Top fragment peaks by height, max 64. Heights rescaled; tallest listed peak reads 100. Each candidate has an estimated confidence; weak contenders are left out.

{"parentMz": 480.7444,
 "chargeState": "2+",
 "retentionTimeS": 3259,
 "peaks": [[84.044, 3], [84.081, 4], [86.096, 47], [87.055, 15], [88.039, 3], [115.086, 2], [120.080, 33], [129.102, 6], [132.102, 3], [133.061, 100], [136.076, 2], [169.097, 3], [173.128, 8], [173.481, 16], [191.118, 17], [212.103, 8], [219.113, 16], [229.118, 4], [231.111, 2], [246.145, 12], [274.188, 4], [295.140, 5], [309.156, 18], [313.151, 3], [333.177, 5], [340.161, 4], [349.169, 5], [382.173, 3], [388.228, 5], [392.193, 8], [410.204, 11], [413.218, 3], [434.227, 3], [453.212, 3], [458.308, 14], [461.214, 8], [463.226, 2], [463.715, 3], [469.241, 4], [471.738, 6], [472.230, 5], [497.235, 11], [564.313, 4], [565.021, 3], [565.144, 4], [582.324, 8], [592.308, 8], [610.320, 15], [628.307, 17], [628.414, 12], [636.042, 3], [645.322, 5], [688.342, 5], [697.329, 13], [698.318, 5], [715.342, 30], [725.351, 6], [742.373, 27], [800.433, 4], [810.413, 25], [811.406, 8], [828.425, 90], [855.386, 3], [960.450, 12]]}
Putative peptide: FAPPNTSLN (prob. 0.99)
Modified residues: none
Elemental formula: C43H65N11O14
Calculated monoisotopic mass: 959.4712 Da
Error: +3.1 ppm
Intensity explained: 77%
Bond coverage: 7 of 8
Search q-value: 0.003
Measured neutral mass: 959.474 Da
Explained peaks:
- 133.06: y1
- 246.15: y2
- 333.18: y3
- 434.23: y4
- 645.32: y6
- 742.37: y7
- 219.11: b2
- 413.22: b4
- 628.31: b6
- 715.34: b7
- 828.43: b8
- 229.12: y2-NH3
- 725.35: y7-NH3
- 697.33: b7-H2O
- 698.32: b7-NH3
- 810.41: b8-H2O
- 811.41: b8-NH3
- 191.12: a2
- 800.43: a8
- 471.74: precursor-H2O^2
- 472.23: precursor-NH3^2
- 169.10: internal AP
- 212.10: internal PN
- 295.14: internal PNT-H2O
- 309.16: internal PPN
- 313.15: internal PNT
- 410.20: internal PPNT
- 497.24: internal PPNTS
- 610.32: internal PPNTSL
- 86.10: immonium L/I
- 87.06: immonium N
- 120.08: immonium F

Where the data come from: Derived from Homo sapiens. Conditions of this sample: run type: fraction series; strain: SK-N-MC expressing HLA-A*02:01; material: cells; health: Ewing sarcoma; treatment: untreated; extract: HLA class I peptides (bb7.2 immunoprecipitation); fraction: 3. Keep in mind that nobody digested this sample with a protease before measuring it. The instrument used was Orbitrap Fusion.